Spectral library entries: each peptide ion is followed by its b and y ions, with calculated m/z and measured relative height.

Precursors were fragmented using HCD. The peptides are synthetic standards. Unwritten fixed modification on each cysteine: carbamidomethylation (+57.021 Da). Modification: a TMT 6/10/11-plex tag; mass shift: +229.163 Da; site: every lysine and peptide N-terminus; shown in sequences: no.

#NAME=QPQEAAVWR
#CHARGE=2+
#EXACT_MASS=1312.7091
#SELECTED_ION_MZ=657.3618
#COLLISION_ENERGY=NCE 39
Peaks
  m/z 175.119, rel 42, assignment y_1+
  m/z 358.229, rel 100, assignment b_1+
  m/z 361.198, rel 9, assignment y_2+
  m/z 455.282, rel 2, assignment b_2+
  m/z 460.267, rel 4, assignment y_3+
  m/z 478.751, rel 3, assignment y_8++
  m/z 531.304, rel 5, assignment y_4+
  m/z 583.340, rel 6, assignment b_3+
  m/z 602.341, rel 23, assignment y_5+
  m/z 712.383, rel 13, assignment b_4+
  m/z 731.383, rel 7, assignment y_6+
  m/z 783.420, rel 14, assignment b_5+
  m/z 854.457, rel 24, assignment b_6+
  m/z 859.442, rel 5, assignment y_7+
  m/z 953.525, rel 11, assignment b_7+
  m/z 956.495, rel 67, assignment y_8+

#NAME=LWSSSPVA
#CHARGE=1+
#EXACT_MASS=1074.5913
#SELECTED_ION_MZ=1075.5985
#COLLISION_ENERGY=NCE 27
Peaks
  m/z 286.176, rel 6, assignment y_3+
  m/z 343.254, rel 2, assignment b_1+
  m/z 373.208, rel 3, assignment y_4+
  m/z 529.334, rel 4, assignment b_2+
  m/z 616.366, rel 38, assignment b_3+
  m/z 703.398, rel 40, assignment b_4+
  m/z 733.352, rel 3, assignment y_7+
  m/z 790.430, rel 100, assignment b_5+
  m/z 887.482, rel 2, assignment b_6+
  m/z 986.551, rel 32, assignment b_7+

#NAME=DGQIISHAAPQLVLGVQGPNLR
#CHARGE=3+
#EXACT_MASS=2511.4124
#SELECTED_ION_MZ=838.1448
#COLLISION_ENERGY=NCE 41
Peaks
  m/z 175.119, rel 18, assignment y_1+
  m/z 288.203, rel 5, assignment y_2+
  m/z 345.197, rel 11, assignment b_1+
  m/z 402.219, rel 6, assignment b_2+
  m/z 477.280, rel 13, assignment y_9++
  m/z 490.772, rel 49, assignment b_7++
  m/z 499.299, rel 10, assignment y_4+
  m/z 526.290, rel 44, assignment b_8++
  m/z 530.277, rel 100, assignment b_3+
  m/z 556.320, rel 17, assignment y_5+
  m/z 561.809, rel 32, assignment b_9++
  m/z 610.335, rel 2, assignment b_10++
  m/z 643.361, rel 98, assignment b_4+
  m/z 674.365, rel 11, assignment b_11++
  m/z 684.379, rel 11, assignment y_6+
  m/z 730.907, rel 4, assignment b_12++
  m/z 756.445, rel 64, assignment b_5+
  m/z 783.447, rel 6, assignment y_7+
  m/z 840.469, rel 38, assignment y_8+
  m/z 843.477, rel 89, assignment b_6+
  m/z 953.553, rel 37, assignment y_9+
  m/z 980.536, rel 12, assignment b_7+
  m/z 1051.573, rel 11, assignment b_8+
  m/z 1052.621, rel 24, assignment y_10+
  m/z 1122.610, rel 7, assignment b_9+
  m/z 1165.705, rel 12, assignment y_11+
  m/z 1293.764, rel 4, assignment y_12+
  m/z 1390.817, rel 26, assignment y_13+
  m/z 1461.854, rel 6, assignment y_14+
  m/z 1532.891, rel 3, assignment y_15+

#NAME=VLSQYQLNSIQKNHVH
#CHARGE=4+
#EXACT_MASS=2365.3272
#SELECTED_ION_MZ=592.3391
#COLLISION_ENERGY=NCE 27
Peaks
  m/z 156.077, rel 25, assignment y_1+
  m/z 255.145, rel 9, assignment y_2+
  m/z 329.239, rel 8, assignment b_1+
  m/z 392.204, rel 2, assignment y_3+
  m/z 432.256, rel 4, assignment y_5++
  m/z 442.323, rel 22, assignment b_2+
  m/z 473.607, rel 2, assignment y_10+++
  m/z 496.285, rel 7, assignment y_6++
  m/z 506.247, rel 2, assignment y_4+
  m/z 529.355, rel 24, assignment b_3+
  m/z 552.827, rel 10, assignment y_7++
  m/z 570.648, rel 4, assignment y_12+++
  m/z 596.343, rel 28, assignment y_8++
  m/z 653.365, rel 77, assignment y_9++
  m/z 657.413, rel 100, assignment b_4+
  m/z 709.907, rel 87, assignment y_10++
  m/z 773.936, rel 26, assignment y_11++
  m/z 820.477, rel 27, assignment b_5+
  m/z 855.468, rel 15, assignment y_12++
  m/z 948.535, rel 16, assignment b_6+
  m/z 1061.619, rel 3, assignment b_7+

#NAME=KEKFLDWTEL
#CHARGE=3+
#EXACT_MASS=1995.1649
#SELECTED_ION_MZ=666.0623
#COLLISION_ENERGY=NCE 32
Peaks
  m/z 132.102, rel 12, assignment y_1+
  m/z 261.145, rel 5, assignment y_2+
  m/z 294.218, rel 5, assignment b_1++
  m/z 358.739, rel 5, assignment b_2++
  m/z 362.192, rel 5, assignment y_3+
  m/z 537.368, rel 5, assignment b_3++
  m/z 548.271, rel 3, assignment y_4+
  m/z 587.428, rel 3, assignment b_1+
  m/z 610.902, rel 10, assignment b_4++
  m/z 667.444, rel 12, assignment b_5++
  m/z 724.958, rel 100, assignment b_6++
  m/z 817.997, rel 25, assignment b_7++
  m/z 868.521, rel 23, assignment b_8++
  m/z 933.042, rel 15, assignment b_9++